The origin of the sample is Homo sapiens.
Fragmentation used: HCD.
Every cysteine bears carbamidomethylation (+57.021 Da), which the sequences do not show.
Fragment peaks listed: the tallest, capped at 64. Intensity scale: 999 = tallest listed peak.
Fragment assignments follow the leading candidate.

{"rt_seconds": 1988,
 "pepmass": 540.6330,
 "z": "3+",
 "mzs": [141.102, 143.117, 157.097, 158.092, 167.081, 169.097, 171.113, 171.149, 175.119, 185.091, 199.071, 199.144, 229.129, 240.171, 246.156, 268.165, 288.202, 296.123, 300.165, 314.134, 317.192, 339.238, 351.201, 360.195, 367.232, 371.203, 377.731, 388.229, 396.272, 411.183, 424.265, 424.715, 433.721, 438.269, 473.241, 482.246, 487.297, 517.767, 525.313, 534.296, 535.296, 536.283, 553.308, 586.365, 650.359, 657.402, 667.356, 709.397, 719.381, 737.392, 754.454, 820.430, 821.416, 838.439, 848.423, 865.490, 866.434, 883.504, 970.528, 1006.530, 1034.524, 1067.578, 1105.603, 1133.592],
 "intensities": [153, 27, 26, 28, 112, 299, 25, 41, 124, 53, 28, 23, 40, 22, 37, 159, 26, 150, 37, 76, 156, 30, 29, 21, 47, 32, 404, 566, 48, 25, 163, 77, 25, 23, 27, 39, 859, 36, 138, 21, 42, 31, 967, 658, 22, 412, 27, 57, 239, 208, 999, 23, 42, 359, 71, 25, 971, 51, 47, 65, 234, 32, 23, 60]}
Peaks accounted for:
| m/z | ion |
|---|---|
| 175.12 | y1 |
| 246.16 | y2 |
| 317.19 | y3 |
| 388.23 | y4 |
| 487.30 | y5 |
| 586.37 | y6 |
| 657.40 | y7 |
| 754.45 | y8 |
| 377.73 | y8++ |
| 883.50 | y9 |
| 970.53 | y10 |
| 1067.58 | y11 |
| 534.30 | y11++ |
| 424.27 | b4 |
| 553.31 | b5 |
| 650.36 | b6 |
| 737.39 | b7 |
| 866.43 | b8 |
| 433.72 | b8++ |
| 482.25 | b9++ |
| 1034.52 | b10 |
| 517.77 | b10++ |
| 1133.59 | b11 |
| 158.09 | y1-NH3 |
| 229.13 | y2-NH3 |
| 300.17 | y3-NH3 |
| 371.20 | y4-NH3 |
| 865.49 | y9-H2O |
| 535.30 | b5-H2O |
| 536.28 | b5-NH3 |
| 719.38 | b7-H2O |
| 360.20 | b7-H2O++ |
| 848.42 | b8-H2O |
| 424.72 | b8-H2O++ |
| 473.24 | b9-H2O++ |
| 396.27 | a4 |
| 525.31 | a5 |
| 709.40 | a7 |
| 838.44 | a8 |
| 1006.53 | a10 |
| 1105.60 | a11 |
| 141.10 | internal PA-CO |
| 143.12 | internal AV-CO |
| 157.10 | internal PS-CO |
| 167.08 | internal PS-H2O |
| 169.10 | internal PA |
| 171.11 | internal AV |
| 171.15 | internal VV-CO |
| 185.09 | internal PS |
| 199.14 | internal VV |
| 268.17 | internal GPL |
| 296.12 | internal EPS-H2O |
| 314.13 | internal EPS |
| 367.23 | internal PAVV |
| 411.18 | internal PSEP |
| 438.27 | internal PAVVA |
First choice: RGPLEPSEPAVVAAAR [high]
Modifications: none | Elemental formula: C70H118N22O22 | Calculated monoisotopic mass: 1618.8791 Da | Mass error: -1.2 ppm | From protein: DNA-3-methyladenine glycosylase (MPG, P29372) | Protein positions: 246-261 | Measured neutral mass: 1618.877 Da | Order not shown by the fragments: R1-L4